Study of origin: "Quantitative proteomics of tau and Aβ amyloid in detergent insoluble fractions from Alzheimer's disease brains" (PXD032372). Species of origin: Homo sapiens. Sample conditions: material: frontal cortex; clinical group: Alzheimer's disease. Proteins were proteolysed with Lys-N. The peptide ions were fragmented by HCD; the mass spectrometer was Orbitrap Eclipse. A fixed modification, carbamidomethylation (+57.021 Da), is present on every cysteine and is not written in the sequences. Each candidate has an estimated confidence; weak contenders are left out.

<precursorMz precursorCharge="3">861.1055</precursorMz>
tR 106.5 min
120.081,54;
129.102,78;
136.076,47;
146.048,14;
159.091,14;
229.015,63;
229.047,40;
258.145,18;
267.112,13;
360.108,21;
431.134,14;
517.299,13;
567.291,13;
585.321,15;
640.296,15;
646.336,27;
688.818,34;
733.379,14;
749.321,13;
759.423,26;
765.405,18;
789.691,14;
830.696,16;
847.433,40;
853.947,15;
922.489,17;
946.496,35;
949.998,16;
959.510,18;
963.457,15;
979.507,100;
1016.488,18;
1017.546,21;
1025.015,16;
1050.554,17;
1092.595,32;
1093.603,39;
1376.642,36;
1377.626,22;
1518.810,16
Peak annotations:
517.299 y4
646.336 y5
759.423 y6
922.489 y7
979.507 y8
1092.595 y9
847.433 b8
946.496 b9
1017.546 b10
1376.642 b13
688.818 b13²⁺
129.102 y1-H2O
258.145 y2-NH3
120.081 F immonium
136.076 Y immonium
1093.603 y9 isotope
Best hit: KVGQTAFDVADEDILGYLEELQK [good]
PTMs: none
Molecular formula: C115H181N27O40
Monoisotopic mass: 2580.2959 Da
Bond coverage: 10 of 22
From protein: Protein phosphatase 1 regulatory subunit 12A (PPP1R12A, O14974)
Position in protein: 263-285